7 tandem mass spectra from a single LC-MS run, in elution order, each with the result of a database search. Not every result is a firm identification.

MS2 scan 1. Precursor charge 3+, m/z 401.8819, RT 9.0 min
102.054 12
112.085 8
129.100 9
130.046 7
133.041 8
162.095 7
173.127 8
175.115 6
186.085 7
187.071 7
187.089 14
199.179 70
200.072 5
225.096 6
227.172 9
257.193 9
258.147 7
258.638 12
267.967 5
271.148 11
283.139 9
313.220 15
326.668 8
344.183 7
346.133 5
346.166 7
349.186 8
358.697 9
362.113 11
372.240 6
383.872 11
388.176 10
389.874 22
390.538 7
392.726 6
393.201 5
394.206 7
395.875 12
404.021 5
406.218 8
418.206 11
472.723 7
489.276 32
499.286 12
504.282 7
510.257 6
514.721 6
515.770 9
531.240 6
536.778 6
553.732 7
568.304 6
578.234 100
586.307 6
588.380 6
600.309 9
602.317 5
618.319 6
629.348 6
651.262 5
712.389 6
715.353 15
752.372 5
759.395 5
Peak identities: 418.206 [y3 +NER], 618.319 [y5 +TV], 499.286 [b4], 586.307 [b5 +S], 344.183 [b6(2+) +T], 600.309 [y5-18], 394.206 [y7-17(2+)], 568.304 [b5-18], 395.875 [p-18(3+)], 602.317 [p(2+)]
Proposed sequence: GWRVSTVNER - 0.80

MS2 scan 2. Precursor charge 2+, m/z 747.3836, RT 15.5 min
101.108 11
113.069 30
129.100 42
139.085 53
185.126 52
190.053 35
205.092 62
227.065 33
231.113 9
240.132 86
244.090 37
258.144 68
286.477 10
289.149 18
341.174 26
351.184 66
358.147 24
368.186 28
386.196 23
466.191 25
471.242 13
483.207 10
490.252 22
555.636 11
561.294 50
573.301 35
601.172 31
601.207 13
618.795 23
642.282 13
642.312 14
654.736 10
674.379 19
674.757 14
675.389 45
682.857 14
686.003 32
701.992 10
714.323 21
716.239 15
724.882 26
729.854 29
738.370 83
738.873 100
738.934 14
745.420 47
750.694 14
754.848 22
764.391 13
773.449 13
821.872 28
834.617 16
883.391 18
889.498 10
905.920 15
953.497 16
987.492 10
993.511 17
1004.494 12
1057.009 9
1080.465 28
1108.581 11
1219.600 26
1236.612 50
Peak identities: 490.252 [y4], 561.294 [y5 +A], 674.379 [y6 +L], 745.420 [y7 +A], 993.511 [y9 +TF], 1236.612 [y11 +QD], 682.857 [y12(2+) +K], 258.144 [b2 +EK], 386.196 [b3 +Q], 1004.494 [b9], 1219.600 [b11 +SQ], 129.100 [y1-18], 240.132 [b2-18], 368.186 [b3-18], 483.207 [b4-18], 987.492 [b9-17], 738.370 [p-18(2+)], 738.873 [p-17(2+)], 101.108 [immonium K]
Proposed sequence: EKQDTFALASQQK - 0.99

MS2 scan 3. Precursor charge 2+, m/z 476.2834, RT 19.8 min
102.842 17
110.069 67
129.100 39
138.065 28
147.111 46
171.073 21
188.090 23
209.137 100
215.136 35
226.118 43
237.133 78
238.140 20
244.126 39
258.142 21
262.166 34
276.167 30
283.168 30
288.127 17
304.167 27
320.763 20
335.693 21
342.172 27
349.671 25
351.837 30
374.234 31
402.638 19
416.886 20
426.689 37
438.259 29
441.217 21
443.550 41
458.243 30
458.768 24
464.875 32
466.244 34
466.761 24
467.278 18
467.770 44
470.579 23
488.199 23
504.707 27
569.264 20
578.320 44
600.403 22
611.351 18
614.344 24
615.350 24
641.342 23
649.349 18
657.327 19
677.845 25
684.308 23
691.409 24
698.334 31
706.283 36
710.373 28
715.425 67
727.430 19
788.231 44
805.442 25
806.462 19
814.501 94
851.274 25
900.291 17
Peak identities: 147.111 [y1 +K], 374.234 [y3 +IN], 600.403 [y5 +LL], 715.425 [y6 +D], 814.501 [y7 +V], 237.133 [b2 +HV], 578.320 [b5 +DLL], 691.409 [b6 +I], 805.442 [b7 +N], 129.100 [y1-18], 244.126 [y2-17], 209.137 [a2], 467.278 [p-18(2+)], 467.770 [p-17(2+)], 110.069 [immonium H]
Proposed sequence: HVDLLINK - 0.99

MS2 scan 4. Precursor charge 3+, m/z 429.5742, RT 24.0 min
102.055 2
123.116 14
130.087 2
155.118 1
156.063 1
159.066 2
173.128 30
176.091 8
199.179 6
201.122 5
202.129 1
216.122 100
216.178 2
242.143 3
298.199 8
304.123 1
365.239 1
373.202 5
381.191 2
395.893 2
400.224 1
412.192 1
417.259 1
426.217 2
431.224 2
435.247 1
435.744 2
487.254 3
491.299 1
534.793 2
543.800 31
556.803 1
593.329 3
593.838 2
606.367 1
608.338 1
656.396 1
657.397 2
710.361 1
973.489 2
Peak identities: 608.338 [y6], 373.202 [y7(2+) +H], 973.489 [y9 +ID], 487.254 [y9(2+)], 543.800 [y10(2+) +I], 593.329 [y11(2+) +V], 395.893 [y11(3+)], 201.122 [b2 +TV], 130.087 [y1-17], 534.793 [y10-18(2+)], 173.128 [a2]
Proposed sequence: TVIIDHGSGFLK - 0.90

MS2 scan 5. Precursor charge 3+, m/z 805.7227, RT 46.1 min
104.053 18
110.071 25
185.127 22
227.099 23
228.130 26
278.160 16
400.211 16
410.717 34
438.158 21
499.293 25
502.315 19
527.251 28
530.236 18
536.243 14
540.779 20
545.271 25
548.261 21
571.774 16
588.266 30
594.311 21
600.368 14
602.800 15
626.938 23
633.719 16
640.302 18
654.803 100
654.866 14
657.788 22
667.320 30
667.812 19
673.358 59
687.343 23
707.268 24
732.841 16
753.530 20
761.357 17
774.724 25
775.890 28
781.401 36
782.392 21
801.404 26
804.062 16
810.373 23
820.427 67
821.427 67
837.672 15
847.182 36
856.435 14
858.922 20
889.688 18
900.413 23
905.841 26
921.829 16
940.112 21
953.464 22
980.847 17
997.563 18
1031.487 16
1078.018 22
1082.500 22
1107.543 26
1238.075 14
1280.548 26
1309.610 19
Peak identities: 673.358 [y6], 820.427 [y7 +F], 410.717 [y7(2+)], 1082.500 [y9 +MM], 654.803 [y11(2+) +PE], 185.127 [b2 +LA], 810.373 [b7], 1107.543 [b10 +PSL], 602.800 [b11(2+) +P], 667.320 [b12(2+) +E], 732.841 [b13(2+) +M], 900.413 [b16(2+) +MFG], 545.271 [b10-18(2+)], 104.053 [immonium M], 110.071 [immonium H], 821.427 [y7 iso1]
Proposed sequence: LADELHMPSLPEMMFGDNVLR - 0.90

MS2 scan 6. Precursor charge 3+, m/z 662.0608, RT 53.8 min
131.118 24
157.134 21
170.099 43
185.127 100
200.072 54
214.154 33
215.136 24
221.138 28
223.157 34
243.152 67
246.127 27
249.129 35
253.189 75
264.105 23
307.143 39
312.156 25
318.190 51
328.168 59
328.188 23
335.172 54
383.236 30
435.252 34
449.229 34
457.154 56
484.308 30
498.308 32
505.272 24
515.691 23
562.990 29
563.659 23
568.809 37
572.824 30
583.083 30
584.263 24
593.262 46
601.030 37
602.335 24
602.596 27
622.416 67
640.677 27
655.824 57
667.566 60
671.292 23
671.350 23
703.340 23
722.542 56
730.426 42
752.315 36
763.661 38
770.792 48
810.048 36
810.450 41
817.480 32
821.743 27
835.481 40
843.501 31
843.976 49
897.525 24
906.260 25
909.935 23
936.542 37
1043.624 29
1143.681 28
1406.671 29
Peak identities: 383.236 [y3 +HVK], 843.501 [y7], 1043.624 [y9 +LS], 843.976 [y15(2+)], 562.990 [y15(3+)], 185.127 [b2 +LA], 157.134 [a2]
Proposed sequence: LALC(+57.02)LTGLVLSLYALHVK - 0.90

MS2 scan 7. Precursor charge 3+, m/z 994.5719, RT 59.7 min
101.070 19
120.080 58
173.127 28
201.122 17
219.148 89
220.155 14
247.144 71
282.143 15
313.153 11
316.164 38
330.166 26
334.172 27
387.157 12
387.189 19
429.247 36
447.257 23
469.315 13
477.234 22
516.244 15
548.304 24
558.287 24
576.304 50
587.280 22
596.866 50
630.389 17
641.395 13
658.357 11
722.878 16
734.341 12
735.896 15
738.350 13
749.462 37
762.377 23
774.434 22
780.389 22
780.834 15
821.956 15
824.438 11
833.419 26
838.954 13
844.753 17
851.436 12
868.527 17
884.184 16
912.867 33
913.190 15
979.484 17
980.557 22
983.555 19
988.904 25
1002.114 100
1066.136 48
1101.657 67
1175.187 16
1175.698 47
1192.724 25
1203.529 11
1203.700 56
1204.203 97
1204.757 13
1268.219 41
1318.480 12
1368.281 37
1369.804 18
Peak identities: 749.462 [y7], 1192.724 [y11], 596.866 [y11(2+)], 868.527 [y16(2+)], 1002.114 [y19(2+) +PVA], 1066.136 [y20(2+) +Q], 1101.657 [y21(2+) +A], 1175.187 [y22(2+) +F], 1203.700 [y23(2+) +G], 1268.219 [y24(2+) +E], 1368.281 [y26(2+) +SL], 247.144 [b2 +FV], 334.172 [b3 +S], 447.257 [b4 +L], 576.304 [b5 +E], 780.389 [b7 +GF], 851.436 [b8 +A], 979.484 [b9 +Q], 1175.698 [y11-17], 316.164 [b3-18], 429.247 [b4-18], 558.287 [b5-18], 762.377 [b7-18], 833.419 [b8-18], 219.148 [a2], 548.304 [a5], 988.904 [p-17(3+)], 173.127 [internal SL-28], 201.122 [internal SL], 330.166 [internal SLE], 387.189 [internal SLEG], 641.395 [internal PVAIFL], 101.070 [immonium Q], 120.080 [immonium F], 1204.203 [y23(2+) iso1]
Proposed sequence: FVSLEGFAQPVAIFLGIPFAKPPLGPLR - 0.90

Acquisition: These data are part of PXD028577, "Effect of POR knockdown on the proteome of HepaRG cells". The sample was taken from Homo sapiens. The sample: strain: HepaRG; material: differentiated HepaRG cells. Protein cleavage by trypsin. Mass spectrometer used: 6550 iFunnel Q-TOF LC/MS.